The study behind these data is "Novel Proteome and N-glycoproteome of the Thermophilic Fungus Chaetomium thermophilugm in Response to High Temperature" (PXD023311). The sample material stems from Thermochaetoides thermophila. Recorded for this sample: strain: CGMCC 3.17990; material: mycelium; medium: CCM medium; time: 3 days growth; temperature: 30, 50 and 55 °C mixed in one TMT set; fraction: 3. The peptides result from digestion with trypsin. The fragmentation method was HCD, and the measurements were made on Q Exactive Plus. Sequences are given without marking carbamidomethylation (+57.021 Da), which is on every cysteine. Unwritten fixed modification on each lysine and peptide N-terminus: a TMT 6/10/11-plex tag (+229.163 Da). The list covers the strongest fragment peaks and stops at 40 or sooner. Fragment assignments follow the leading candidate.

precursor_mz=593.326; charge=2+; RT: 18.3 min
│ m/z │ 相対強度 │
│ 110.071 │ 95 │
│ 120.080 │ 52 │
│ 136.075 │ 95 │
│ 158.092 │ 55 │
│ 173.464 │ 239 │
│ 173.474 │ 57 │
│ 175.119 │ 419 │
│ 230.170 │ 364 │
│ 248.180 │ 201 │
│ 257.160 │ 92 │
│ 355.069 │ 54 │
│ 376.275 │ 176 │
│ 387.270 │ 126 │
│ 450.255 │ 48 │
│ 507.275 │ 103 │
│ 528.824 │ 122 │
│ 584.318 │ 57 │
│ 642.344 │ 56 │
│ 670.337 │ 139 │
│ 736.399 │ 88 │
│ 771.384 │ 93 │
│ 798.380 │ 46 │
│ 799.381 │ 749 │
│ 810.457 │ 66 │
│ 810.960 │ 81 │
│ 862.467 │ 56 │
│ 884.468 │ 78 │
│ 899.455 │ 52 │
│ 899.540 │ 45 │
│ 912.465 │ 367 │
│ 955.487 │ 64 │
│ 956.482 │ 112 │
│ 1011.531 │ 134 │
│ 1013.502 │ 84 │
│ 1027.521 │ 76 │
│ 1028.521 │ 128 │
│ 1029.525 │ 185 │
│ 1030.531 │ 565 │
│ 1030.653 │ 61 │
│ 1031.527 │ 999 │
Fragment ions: 175.12 (y1); 387.27 (y3); 736.40 (y6); 899.46 (y7); 450.26 (b2); 507.28 (b3); 670.34 (b4); 799.38 (b5); 912.47 (b6); 1011.53 (b7); 158.09 (y1-NH3); 257.16 (y2-NH3); 642.34 (a4); 771.38 (a5); 884.47 (a6); 584.32 (prec-H2O++); 136.08 (immonium Y); 230.17 (tag ion)
Candidates, best first:
* GYGYEIVR (99%)
Modified residues: only the fixed ones; Molecular formula: C52[13C]4H85N12[15N]O15; Matched intensity: 47%; Cleavages seen: 7 of 7; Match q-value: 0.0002; Stretches of unproven order: none